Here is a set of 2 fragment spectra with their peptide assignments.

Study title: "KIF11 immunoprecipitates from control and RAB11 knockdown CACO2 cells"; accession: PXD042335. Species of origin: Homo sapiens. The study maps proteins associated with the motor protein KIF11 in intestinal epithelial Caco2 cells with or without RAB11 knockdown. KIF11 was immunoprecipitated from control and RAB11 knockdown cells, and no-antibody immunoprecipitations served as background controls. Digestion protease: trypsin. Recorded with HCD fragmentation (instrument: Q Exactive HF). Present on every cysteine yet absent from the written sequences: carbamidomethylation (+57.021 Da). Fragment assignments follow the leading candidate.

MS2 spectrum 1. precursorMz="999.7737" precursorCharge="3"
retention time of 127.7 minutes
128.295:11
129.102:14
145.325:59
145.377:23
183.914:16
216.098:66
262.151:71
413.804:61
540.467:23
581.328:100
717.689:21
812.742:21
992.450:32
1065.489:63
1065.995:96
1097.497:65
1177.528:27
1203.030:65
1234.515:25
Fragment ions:
  262.151 y2
  992.450 y16^2
  1097.497 y18^2
  1177.528 y19^2
  1234.515 y20^2
  216.098 b2
Putative peptide: TNTNVNCPIECFM(ox)PLDVQADREDSR [probable]

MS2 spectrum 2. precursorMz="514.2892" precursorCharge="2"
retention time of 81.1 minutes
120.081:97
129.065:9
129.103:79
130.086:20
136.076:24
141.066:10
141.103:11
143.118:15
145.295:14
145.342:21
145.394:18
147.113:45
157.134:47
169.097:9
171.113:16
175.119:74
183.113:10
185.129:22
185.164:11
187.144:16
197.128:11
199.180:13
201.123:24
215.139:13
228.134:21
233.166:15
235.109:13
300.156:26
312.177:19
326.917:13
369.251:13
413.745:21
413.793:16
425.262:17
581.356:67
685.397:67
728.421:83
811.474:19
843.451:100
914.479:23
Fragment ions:
  175.119 y1
  312.177 y2
  425.262 y3
  581.356 y5
  728.421 y6
  843.451 y7
  914.479 y8
  185.129 b2
  300.156 b3
  157.134 a2
  120.081 Imm-F
Putative peptide: LADFGVLHR [secure]